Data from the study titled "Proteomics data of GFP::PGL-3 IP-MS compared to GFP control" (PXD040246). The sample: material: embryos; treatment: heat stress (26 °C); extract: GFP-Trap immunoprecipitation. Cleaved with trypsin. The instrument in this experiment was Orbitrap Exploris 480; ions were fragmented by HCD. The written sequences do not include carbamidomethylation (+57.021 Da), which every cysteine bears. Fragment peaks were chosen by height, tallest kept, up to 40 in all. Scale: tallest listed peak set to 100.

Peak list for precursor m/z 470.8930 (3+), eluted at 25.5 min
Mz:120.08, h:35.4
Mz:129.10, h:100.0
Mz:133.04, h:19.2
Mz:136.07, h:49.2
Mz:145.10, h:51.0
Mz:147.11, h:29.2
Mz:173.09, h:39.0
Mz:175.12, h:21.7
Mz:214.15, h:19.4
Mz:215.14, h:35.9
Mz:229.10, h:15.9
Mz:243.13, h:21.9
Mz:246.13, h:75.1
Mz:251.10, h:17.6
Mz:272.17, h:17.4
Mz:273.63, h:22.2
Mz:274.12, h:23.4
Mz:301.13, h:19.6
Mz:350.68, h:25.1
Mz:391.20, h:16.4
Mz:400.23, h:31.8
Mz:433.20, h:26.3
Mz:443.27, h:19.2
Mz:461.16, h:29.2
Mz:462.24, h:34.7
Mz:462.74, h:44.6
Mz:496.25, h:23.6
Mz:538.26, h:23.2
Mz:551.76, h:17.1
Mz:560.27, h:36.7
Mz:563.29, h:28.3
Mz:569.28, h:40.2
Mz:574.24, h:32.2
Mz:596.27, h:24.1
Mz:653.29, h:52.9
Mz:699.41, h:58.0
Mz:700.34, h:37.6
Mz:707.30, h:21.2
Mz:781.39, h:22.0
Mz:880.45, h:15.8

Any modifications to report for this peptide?
The answer is no.

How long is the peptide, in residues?
Peptide length = 11 residues.

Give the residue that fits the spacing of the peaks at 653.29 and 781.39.
The spacing comes out at 128.10. That corresponds to lysine (K), residue mass 128.09.

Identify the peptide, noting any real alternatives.
CIEQVKDEFSR - 99%

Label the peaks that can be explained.
120.08 (immonium F); 133.04 (a1); 175.12 (y1); 246.13 (a2); 274.12 (b2); 391.20 (y6^2); 496.25 (y8-17^2); 538.26 (y4); 560.27 (y9-18^2); 569.28 (y9^2); 653.29 (y5); 781.39 (y6); 880.45 (y7)